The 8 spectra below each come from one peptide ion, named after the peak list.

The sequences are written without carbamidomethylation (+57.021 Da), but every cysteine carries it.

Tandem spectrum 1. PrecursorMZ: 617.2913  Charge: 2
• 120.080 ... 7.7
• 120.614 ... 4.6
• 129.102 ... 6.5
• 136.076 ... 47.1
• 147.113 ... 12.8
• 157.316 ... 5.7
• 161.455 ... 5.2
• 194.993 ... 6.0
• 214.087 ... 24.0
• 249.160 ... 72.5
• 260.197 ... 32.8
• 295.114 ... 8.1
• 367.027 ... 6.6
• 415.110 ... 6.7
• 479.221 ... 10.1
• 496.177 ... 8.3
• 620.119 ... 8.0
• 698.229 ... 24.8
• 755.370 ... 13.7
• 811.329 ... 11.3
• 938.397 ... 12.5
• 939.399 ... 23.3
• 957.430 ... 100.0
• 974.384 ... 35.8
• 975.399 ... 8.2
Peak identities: 147.113 is y1+ | 260.197 is y2+ | 755.370 is y6+ | 957.430 is y8+ | 974.384 is b8+ | 129.102 is y1-H2O+ | 249.160 is a2+ | 496.177 is int. DHQD | 136.076 is immonium Y
Leading candidate: YISDHQDDLK (strong, 90%)
Molecular formula: C53H80N14O20; Error: +0.6 ppm; Precursor neutral mass: 1232.568 Da; Stretches of unproven order: Y1-I2, S3-D4, H5-D8

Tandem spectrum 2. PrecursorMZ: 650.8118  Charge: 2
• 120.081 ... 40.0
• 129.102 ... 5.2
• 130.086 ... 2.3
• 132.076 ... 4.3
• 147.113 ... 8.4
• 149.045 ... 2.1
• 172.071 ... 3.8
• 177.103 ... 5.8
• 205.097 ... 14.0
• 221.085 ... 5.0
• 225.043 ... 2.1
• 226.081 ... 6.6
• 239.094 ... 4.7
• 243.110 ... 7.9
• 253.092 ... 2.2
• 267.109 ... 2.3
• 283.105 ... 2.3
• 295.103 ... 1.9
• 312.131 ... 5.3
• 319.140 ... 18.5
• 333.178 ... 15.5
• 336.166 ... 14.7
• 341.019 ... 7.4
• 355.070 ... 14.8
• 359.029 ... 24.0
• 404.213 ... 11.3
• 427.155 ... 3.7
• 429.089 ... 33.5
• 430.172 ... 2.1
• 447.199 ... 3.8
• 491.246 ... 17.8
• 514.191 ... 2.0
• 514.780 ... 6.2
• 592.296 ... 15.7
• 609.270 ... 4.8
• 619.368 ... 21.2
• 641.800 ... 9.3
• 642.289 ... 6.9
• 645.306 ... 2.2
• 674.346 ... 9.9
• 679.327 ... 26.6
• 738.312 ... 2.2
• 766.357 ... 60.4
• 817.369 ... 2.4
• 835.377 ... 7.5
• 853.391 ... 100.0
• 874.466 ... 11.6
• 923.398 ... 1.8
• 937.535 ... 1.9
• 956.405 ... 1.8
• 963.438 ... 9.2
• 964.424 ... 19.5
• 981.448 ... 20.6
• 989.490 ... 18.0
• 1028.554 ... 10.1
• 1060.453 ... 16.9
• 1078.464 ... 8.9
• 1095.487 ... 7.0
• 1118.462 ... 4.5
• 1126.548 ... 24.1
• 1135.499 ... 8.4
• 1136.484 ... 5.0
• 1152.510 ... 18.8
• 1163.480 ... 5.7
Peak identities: 674.346 is y6+ | 874.466 is y8+ | 989.490 is y9+ | 1126.548 is y10+ | 312.131 is b3+ | 427.155 is b4+ | 514.191 is b5+ | 956.405 is b9+ | 609.270 is b6-H2O+ | 641.800 is precursor-H2O++ | 642.289 is precursor-NH3++
Leading candidate: SSHDSIAEEIGR (strong, 90%)
Molecular formula: C52H85N17O22; Error: +2.7 ppm; Precursor neutral mass: 1299.609 Da; Stretches of unproven order: A7-E9, I10-R12

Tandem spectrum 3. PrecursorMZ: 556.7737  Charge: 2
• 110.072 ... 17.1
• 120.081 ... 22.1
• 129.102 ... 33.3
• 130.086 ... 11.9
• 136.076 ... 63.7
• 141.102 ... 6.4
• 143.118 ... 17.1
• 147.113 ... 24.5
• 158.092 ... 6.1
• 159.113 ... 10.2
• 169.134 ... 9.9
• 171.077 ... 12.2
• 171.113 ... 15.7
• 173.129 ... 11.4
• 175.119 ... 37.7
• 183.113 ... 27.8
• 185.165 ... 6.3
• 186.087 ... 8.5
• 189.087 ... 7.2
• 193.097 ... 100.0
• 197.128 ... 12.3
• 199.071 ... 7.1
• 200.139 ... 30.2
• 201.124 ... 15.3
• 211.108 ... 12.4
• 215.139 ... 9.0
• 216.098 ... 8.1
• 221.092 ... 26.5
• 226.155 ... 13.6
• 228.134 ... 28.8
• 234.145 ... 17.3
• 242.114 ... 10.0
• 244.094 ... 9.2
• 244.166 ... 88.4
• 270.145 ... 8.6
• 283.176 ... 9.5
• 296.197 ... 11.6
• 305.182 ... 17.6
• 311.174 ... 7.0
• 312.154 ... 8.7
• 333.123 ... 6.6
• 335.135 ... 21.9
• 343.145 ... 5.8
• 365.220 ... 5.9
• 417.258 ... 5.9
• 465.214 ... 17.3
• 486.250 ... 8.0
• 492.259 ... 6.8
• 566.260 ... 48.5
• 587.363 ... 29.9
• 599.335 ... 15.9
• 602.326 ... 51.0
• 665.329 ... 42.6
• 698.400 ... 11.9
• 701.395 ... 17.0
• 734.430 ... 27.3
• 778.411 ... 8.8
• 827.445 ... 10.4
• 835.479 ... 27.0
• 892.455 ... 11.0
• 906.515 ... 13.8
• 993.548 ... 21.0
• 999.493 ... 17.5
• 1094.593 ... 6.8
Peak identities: 147.113 is y1+ | 234.145 is y2+ | 305.182 is y3+ | 465.214 is y4+ | 566.260 is y5+ | 665.329 is y6+ | 778.411 is y7+ | 892.455 is y8+ | 221.092 is b2+ | 335.135 is b3+ | 129.102 is y1-H2O+ | 130.086 is y1-NH3+ | 193.097 is a2+ | 333.123 is int. TCA | 136.076 is immonium Y
Leading candidate: GYNLVTCASK (very strong, 99%)
Molecular formula: C47H77N13O16S; Error: -0.3 ppm; Precursor neutral mass: 1111.533 Da; Stretches of unproven order: G1-Y2

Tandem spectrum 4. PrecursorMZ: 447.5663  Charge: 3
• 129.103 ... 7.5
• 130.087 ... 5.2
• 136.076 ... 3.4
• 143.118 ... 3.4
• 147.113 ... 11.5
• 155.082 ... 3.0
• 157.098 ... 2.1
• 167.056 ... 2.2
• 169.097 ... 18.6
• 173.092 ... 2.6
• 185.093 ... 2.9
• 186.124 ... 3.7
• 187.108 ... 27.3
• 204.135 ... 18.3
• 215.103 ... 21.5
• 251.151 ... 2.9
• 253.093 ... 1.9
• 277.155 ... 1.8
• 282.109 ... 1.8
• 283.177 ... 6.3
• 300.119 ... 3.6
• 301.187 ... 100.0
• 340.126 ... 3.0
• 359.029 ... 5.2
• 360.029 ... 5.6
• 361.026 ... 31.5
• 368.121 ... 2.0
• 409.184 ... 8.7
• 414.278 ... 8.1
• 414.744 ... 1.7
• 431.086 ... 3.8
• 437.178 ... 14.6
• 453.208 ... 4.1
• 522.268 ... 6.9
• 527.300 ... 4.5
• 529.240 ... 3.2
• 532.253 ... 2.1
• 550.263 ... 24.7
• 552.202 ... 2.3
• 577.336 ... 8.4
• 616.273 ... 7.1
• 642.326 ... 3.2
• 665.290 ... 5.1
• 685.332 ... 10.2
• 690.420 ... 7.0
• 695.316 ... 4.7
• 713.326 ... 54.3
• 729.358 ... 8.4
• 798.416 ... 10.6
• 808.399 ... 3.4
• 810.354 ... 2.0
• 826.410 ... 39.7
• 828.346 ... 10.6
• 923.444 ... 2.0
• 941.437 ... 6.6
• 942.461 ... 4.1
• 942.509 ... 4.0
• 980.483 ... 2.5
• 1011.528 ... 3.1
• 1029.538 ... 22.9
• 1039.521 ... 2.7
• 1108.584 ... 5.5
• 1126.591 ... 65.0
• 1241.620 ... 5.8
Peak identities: 147.113 is y1+ | 204.135 is y2+ | 301.187 is y3+ | 577.336 is y5+ | 690.420 is y6+ | 942.509 is y8+ | 1029.538 is y9+ | 1126.591 is y10+ | 1241.620 is y11+ | 215.103 is b2+ | 129.103 is y1-H2O+ | 130.087 is y1-NH3+ | 186.124 is y2-H2O+ | 283.177 is y3-H2O+ | 1011.528 is y9-H2O+ | 1108.584 is y10-H2O+ | 187.108 is a2+ | 155.082 is int. PG | 157.098 is int. PS-CO | 185.093 is int. PS | 251.151 is int. HL | 253.093 is int. DH | 277.155 is int. LY | 282.109 is int. DPS-H2O | 300.119 is int. DPS | 340.126 is int. SDH | 437.178 is int. PSDH | 453.208 is int. SDHL | 527.300 is int. HLYI | 529.240 is int. DHLY | 550.263 is int. PSDHL | 713.326 is int. PSDHLY | 136.076 is immonium Y
Leading candidate: VDPSDHLYIPGK (very strong, 99%)
Molecular formula: C61H93N15O19; Error: -0.1 ppm; Precursor neutral mass: 1339.677 Da; Stretches of unproven order: D5-H6, Y8-I9

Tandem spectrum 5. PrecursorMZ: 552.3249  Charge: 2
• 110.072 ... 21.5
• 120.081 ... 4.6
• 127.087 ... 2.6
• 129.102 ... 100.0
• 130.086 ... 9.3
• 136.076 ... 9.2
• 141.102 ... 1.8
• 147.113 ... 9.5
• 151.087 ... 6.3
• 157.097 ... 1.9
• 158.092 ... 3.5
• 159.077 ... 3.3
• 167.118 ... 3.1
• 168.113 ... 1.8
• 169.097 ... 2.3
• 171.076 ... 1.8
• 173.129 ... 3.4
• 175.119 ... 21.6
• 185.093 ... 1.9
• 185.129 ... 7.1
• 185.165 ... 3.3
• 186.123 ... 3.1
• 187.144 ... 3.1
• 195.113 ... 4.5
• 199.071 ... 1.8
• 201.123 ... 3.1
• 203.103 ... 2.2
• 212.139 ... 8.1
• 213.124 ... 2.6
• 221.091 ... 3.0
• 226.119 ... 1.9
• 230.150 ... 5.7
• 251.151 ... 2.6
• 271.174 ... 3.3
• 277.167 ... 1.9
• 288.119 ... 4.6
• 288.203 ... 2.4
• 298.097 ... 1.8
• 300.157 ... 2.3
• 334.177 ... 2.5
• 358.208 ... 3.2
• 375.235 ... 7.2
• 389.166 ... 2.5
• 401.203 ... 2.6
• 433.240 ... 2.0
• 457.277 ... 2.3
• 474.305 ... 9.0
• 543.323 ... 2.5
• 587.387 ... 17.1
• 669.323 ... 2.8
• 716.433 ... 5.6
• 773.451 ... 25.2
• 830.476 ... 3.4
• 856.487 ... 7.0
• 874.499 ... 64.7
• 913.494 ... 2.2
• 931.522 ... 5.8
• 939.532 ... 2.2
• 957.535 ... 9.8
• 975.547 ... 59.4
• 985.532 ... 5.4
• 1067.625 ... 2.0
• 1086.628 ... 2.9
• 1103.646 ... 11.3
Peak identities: 175.119 is y1+ | 288.203 is y2+ | 375.235 is y3+ | 474.305 is y4+ | 587.387 is y5+ | 716.433 is y6+ | 773.451 is y7+ | 874.499 is y8+ | 975.547 is y9+ | 230.150 is b2+ | 158.092 is y1-NH3+ | 271.174 is y2-NH3+ | 358.208 is y3-NH3+ | 457.277 is y4-NH3+ | 856.487 is y8-H2O+ | 957.535 is y9-H2O+ | 212.139 is b2-H2O+ | 213.124 is b2-NH3+ | 543.323 is precursor-H2O++ | 1103.646 is precursor+ | 159.077 is int. TG | 173.129 is int. SI-CO | 185.093 is int. TT-H2O | 201.123 is int. SI | 203.103 is int. TT | 288.119 is int. TGE | 300.157 is int. GEI | 389.166 is int. TTGE | 401.203 is int. TGEI
Leading candidate: KTTGEIVSIR (very strong, 99%)
Molecular formula: C47H86N14O16; Error: +0.6 ppm; Precursor neutral mass: 1102.635 Da; Stretches of unproven order: none

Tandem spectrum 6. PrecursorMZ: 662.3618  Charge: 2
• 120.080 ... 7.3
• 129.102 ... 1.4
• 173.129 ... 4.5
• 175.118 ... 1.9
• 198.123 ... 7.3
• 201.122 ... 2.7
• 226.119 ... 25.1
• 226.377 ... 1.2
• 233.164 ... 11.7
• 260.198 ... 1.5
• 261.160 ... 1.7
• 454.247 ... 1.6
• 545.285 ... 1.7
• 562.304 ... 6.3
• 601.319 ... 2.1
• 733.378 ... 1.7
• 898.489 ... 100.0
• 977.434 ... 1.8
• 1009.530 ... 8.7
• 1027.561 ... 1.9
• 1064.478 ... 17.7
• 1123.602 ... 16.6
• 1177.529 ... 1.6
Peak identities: 175.118 is y1+ | 454.247 is y4+ | 601.319 is y5+ | 898.489 is y8+ | 1123.602 is y10+ | 562.304 is y10++ | 201.122 is b2+ | 1009.530 is y9-NH3+ | 173.129 is a2+ | 198.123 is int. PQ-CO | 226.119 is int. PQ | 233.164 is int. LF-CO | 261.160 is int. LF | 120.080 is immonium F
Leading candidate: VTPQPSLFHAAR (strong, 90%)
Molecular formula: C60H94N18O16; Error: -0.4 ppm; Precursor neutral mass: 1322.709 Da; Stretches of unproven order: V1-T2, P3-Q4, P5-L7, H9-A11

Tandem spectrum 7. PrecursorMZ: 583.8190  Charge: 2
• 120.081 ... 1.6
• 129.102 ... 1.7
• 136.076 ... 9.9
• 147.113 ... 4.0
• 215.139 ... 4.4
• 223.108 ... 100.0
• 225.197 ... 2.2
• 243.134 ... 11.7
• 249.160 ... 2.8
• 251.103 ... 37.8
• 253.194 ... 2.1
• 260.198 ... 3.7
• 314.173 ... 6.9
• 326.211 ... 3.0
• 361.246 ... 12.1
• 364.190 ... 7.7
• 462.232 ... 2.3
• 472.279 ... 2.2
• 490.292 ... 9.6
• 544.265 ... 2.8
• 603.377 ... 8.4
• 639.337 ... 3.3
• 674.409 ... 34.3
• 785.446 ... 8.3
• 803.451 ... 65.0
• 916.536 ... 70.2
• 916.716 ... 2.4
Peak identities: 147.113 is y1+ | 260.198 is y2+ | 361.246 is y3+ | 490.292 is y4+ | 603.377 is y5+ | 674.409 is y6+ | 803.451 is y7+ | 916.536 is y8+ | 251.103 is b2+ | 364.190 is b3+ | 129.102 is y1-H2O+ | 472.279 is y4-H2O+ | 785.446 is y7-H2O+ | 223.108 is a2+ | 215.139 is int. TL | 243.134 is int. LE | 314.173 is int. LEA | 136.076 is immonium Y
Leading candidate: SYLEAIETLK (very strong, 99%)
Molecular formula: C53H87N11O18; Error: +0.3 ppm; Precursor neutral mass: 1165.623 Da; Stretches of unproven order: S1-Y2

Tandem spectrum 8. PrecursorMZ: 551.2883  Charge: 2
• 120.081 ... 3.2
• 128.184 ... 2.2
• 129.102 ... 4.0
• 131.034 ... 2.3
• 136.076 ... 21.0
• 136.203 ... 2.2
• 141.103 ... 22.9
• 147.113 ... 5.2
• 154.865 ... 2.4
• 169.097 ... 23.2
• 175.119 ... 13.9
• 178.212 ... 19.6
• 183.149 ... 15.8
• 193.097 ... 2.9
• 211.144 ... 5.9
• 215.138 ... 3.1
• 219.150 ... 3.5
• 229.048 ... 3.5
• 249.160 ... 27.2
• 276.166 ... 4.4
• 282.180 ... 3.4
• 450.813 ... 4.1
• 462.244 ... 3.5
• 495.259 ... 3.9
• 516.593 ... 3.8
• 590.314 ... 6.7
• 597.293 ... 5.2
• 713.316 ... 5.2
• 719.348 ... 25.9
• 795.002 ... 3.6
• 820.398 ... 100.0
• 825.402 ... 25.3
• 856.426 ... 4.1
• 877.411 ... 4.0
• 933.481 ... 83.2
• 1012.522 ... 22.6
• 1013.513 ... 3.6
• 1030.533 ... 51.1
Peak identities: 175.119 is y1+ | 276.166 is y2+ | 462.244 is y3+ | 590.314 is y4+ | 719.348 is y5+ | 820.398 is y6+ | 933.481 is y7+ | 1030.533 is y8+ | 169.097 is b2+ | 282.180 is b3+ | 1012.522 is y8-H2O+ | 1013.513 is y8-NH3+ | 141.103 is a2+ | 183.149 is int. PL-CO | 211.144 is int. PL | 215.138 is int. LT
Leading candidate: APLTEQWTR (very strong, 99%)
Molecular formula: C49H76N14O15; Error: +0.5 ppm; Precursor neutral mass: 1100.562 Da; Stretches of unproven order: none

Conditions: Species in the dataset: Spodoptera frugiperda and Trichoplusia ni. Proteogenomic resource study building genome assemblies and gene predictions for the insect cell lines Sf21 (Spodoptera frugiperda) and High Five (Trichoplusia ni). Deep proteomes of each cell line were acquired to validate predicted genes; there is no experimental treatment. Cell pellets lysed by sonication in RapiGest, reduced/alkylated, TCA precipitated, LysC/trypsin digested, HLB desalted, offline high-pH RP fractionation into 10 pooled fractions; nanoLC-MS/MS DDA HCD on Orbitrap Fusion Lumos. enzyme=trypsin. Note that fragments of known charge are reported as if singly charged.